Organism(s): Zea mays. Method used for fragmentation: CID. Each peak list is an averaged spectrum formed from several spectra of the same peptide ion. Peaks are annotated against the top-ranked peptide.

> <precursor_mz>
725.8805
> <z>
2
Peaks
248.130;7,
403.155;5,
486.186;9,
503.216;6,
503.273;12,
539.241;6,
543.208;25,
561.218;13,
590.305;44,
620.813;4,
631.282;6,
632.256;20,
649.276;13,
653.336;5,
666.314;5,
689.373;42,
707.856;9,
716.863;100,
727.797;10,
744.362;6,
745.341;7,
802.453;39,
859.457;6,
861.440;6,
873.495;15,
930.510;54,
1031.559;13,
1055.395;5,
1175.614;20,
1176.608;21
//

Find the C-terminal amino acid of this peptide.
K (lysine).

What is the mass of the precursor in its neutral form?
1449.746 Da, i.e. (m/z − 1.00728) × 2.

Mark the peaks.
503.273 y5; 590.305 y6; 689.373 y7; 802.453 y8; 873.495 y9; 930.510 y10; 1031.559 y11; 1175.614 y13; 649.276 b7; 861.440 b9; 653.336 y14-NH3^2; 403.155 b4-NH3; 503.216 b5-H2O; 561.218 b6-NH3; 631.282 b7-H2O; 632.256 b7-NH3; 744.362 b8-H2O; 745.341 b8-NH3; 248.130 a2; 716.863 precursor-H2O^2; 1176.608 y13 isotope

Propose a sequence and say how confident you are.
QFGSTGALVSGVEAK
Confidence: very strong, 99%

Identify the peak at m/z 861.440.
m/z 861.440 is b9: the first 9 residues (QFGSTGALV), charge 1+.

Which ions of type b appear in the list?
b7 and b9.

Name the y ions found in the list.
y5, y6, y7, y8, y9, y10, y11 and y13.

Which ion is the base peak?
The peak at m/z 716.863 is the ion precursor-H2O^2, which here means the whole peptide after loss of water.